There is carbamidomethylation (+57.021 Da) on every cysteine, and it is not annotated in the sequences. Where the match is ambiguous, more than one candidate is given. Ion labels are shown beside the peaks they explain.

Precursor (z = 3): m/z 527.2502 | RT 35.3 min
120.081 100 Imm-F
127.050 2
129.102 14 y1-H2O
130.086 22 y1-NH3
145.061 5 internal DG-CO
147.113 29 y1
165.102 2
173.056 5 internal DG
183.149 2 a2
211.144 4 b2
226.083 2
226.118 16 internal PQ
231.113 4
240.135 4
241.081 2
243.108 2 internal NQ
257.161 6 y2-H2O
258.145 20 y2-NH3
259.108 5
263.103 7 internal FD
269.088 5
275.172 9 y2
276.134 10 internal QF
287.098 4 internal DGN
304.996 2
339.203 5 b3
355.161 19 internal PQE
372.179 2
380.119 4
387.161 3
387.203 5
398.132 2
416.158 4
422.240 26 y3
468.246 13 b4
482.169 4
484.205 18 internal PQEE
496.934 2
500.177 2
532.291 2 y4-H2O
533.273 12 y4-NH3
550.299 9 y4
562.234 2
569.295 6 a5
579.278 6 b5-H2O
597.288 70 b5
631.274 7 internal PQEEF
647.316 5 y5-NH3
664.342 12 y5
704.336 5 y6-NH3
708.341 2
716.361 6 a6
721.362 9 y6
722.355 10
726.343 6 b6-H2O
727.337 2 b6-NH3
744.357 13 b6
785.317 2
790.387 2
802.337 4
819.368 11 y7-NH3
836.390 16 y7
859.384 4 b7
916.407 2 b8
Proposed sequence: IPQEEFDGNQFQK
Probability: 50%
Not ruled out: LPQEEFDGNQFQK (50%)
I/L variants: identical fragment masses.
Neutral mass: 1578.729 Da

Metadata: The sample was obtained from Homo sapiens. Enzymatic digestion was performed using trypsin. Dissociation method: HCD.